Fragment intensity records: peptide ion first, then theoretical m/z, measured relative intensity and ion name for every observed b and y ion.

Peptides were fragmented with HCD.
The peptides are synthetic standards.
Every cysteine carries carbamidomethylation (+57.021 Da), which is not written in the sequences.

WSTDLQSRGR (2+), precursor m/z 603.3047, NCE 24
175.119 6 y1
232.140 5 y2
274.119 6 b2
358.712 100 y6++
416.225 4 y7++
466.749 8 y8++
475.274 4 y4
490.193 8 b4
510.265 7 y9++
716.416 8 y6
1019.523 4 y9
1031.490 3 b9

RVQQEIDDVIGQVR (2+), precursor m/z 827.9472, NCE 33
175.119 84 y1
274.187 6 y2
384.235 6 b3
435.227 4 b7++
459.267 8 y4
492.741 5 b8++
512.294 5 b4
542.275 8 b9++
572.352 10 y5
641.337 13 b5
671.420 100 y6
691.357 5 b12++
754.421 6 b6
786.447 72 y7
869.448 73 b7
901.474 14 y8
984.474 99 b8
1014.558 12 y9
1083.543 29 b9
1143.600 10 y10
1196.627 29 b10
1253.648 14 b11
1271.659 8 y11
1381.707 16 b12
1399.718 5 y12
1480.775 13 b13
1498.786 12 y13

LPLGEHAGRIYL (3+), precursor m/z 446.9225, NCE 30
132.102 17 y1
211.144 23 b2
295.165 8 y2
324.179 16 b6++
324.228 4 b3
415.238 61 y7++
466.259 8 b9++
479.759 7 y8++
508.270 62 y9++
510.292 9 b5
522.801 3 b10++
564.812 100 y10++
613.338 4 y11++
647.351 4 b6
692.409 64 y6
829.468 18 y7
1015.532 18 y9

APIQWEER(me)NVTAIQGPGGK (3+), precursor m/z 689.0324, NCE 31
147.113 2 y1
169.097 32 b2
204.134 6 y2
282.181 9 b3
358.208 12 y4
410.240 11 b4
414.732 2 y9++
415.230 26 y5
512.764 2 b8++
543.289 11 y6
569.786 10 b9++
596.319 6 b5
606.346 4 y12++
619.320 9 b10++
656.373 9 y7
669.844 8 b11++
670.868 13 y13++
705.362 4 b12++
727.410 14 y8
735.389 29 y14++
761.904 2 b13++
828.429 100 y15++
892.458 98 y16++
927.526 2 y10
931.481 4 b17++
949.000 56 y17++
997.526 8 y18++
1041.569 2 y11
1409.717 2 b12

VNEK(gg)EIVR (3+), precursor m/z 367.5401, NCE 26
175.119 37 y1
194.139 3 y3++
214.119 21 b2
274.187 72 y2
293.153 2 b4++
343.161 8 b3
379.730 9 y5++
387.271 74 y3
444.251 24 y6++
463.751 6 b7++
501.272 10 y7++
516.314 100 y4
585.299 2 b4
714.342 6 b5
758.452 20 y5
887.495 6 y6

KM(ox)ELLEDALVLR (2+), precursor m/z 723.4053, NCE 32
175.119 43 y1
276.138 29 b2
288.203 20 y2
387.271 17 y3
405.180 12 b3
473.731 1 b8++
500.355 12 y4
518.264 13 b4
571.393 93 y5
631.348 10 b5
659.358 4 y11++
686.420 55 y6
760.391 3 b6
815.462 92 y7
875.418 6 b7
928.546 100 y8
946.455 3 b8
1041.630 53 y9
1059.539 4 b9
1158.608 3 b10
1170.673 91 y10
1271.692 1 b11
1317.708 23 y11